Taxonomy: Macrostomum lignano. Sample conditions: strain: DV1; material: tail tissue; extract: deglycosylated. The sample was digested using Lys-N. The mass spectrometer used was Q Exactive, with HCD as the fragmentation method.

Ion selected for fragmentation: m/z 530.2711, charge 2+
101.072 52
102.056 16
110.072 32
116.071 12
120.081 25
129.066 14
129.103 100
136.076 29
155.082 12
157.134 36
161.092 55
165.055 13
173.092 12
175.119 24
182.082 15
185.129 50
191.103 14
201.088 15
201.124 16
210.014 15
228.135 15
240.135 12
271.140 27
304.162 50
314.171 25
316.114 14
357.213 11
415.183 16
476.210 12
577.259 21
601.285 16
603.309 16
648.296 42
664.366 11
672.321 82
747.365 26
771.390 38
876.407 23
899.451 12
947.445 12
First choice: KEVDEAVQAA (prob. 99%)
Modifications: none
Chemical formula: C44H74N12O18
Theoretical neutral mass: 1058.5244 Da
Share of listed intensity explained: 34%
Cleavages seen: 5 of 9
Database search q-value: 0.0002
Residues the ladder does not order: K1-V3, D4-E5
What each peak is: 672.321 = b6; 161.092 = y2; 101.072 = imm. Q; 771.390 = b7; 271.140 = y3-H2O; 102.056 = imm. E; 601.285 = b5; 415.183 = int(VDEA); 316.114 = int(DEA); 240.135 = b2-H2O; 899.451 = b8; 357.213 = b3